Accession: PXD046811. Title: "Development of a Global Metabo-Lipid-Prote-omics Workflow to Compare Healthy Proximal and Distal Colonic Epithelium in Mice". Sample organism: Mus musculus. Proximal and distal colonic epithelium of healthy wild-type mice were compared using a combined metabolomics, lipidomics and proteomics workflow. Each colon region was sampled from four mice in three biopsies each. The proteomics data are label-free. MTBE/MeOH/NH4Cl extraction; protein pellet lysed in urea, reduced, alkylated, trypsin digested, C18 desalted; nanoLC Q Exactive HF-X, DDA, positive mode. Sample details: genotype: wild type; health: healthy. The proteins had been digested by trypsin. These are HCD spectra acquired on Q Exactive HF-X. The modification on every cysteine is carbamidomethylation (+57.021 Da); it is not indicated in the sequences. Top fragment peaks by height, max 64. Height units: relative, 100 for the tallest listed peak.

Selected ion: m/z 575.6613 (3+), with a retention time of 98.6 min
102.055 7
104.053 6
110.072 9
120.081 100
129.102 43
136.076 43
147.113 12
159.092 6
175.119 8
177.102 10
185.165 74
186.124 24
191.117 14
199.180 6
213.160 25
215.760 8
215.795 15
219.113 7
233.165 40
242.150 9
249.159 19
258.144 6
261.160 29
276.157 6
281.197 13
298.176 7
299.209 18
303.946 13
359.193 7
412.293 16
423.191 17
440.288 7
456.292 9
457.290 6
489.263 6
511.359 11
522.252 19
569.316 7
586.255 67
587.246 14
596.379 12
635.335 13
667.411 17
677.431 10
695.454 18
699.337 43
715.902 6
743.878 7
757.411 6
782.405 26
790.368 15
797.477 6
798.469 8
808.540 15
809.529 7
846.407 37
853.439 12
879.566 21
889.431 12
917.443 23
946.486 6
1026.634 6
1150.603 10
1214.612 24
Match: VLGKLPSLAFLYM(ox)EK
Match confidence: firm, 99%
PTMs: oxidation on M13
Formula: C82H133N17O21S
Share of listed intensity explained: 74%
Cleavages seen: 10 of 14
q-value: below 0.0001
From protein: Prolargin (Prelp, Q9JK53)
Protein positions: 141-155
Species: Mus musculus
Observed mass: 1723.962 Da
Order not fixed by the main ion series: V1-L2, G3-L5, P6-S7
Explained peaks:
ion	m/z
imm(E)	102.055
imm(M)	104.053
imm(F)	120.081
y1-H2O	129.102
imm(Y)	136.076
y1	147.113
a2	185.165
internal-GK	186.124
internal-AF-CO	191.117
b2	213.160
internal-AF	219.113
internal-FL-CO	233.165
y2-H2O	258.144
internal-FL	261.160
y2	276.157
internal-LPS	298.176
internal-LGK	299.209
y3-CH4SO	359.193
internal-LGKL	412.293
y3	423.191
b9²⁺	440.288
b5	511.359
y4-CH4SO	522.252
y4	586.255
b7-H2O	677.431
b7	695.454
y5	699.337
y6-CH4SO	782.405
b8	808.540
y6	846.407
b9	879.566
y7	917.443
b10	1026.634
y10	1214.612